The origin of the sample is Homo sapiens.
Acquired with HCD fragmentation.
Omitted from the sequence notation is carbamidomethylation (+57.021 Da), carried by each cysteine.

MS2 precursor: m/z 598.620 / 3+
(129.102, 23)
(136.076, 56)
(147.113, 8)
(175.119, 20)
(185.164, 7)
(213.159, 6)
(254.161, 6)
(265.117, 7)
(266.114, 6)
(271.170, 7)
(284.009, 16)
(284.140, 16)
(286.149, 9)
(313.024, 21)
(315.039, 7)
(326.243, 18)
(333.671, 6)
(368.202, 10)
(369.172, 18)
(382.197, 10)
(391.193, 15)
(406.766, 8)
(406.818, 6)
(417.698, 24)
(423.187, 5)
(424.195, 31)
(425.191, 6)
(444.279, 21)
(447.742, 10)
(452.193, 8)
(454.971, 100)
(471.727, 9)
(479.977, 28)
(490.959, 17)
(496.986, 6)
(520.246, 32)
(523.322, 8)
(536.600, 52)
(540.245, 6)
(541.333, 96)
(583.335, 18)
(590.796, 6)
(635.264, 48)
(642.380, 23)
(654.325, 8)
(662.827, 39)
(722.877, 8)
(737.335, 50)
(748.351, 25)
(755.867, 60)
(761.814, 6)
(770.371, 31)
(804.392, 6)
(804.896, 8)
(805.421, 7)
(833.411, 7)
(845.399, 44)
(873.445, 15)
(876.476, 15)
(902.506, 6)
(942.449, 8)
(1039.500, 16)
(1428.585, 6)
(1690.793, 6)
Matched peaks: 175.12 [y_1] | 391.19 [y_3] | 635.26 [y_5] | 748.35 [y_6] | 845.40 [y_7] | 942.45 [y_8] | 471.73 [y_8^2+] | 1039.50 [y_9] | 662.83 [y_11^2+] | 755.87 [y_12^2+] | 804.39 [y_13^2+] | 536.60 [y_13^3+] | 286.15 [y_2-18] | 266.11 [b_3-18] | 452.19 [b_4-18] | 737.34 [b_6-18] | 369.17 [b_6-18^2+] | 417.70 [b_7-18^2+] | 804.90 [y_13^2+ 13C]
Rank 1: EGPWERPPPLDESER
Confidence in the match: almost certain
Modifications: none; Molecular formula: C78H116N22O27; Organism: Homo sapiens; Measured neutral mass: 1792.838 Da; Order not fixed by the main ion series: E1-G2, E5-R6, D11-E12, S13-E14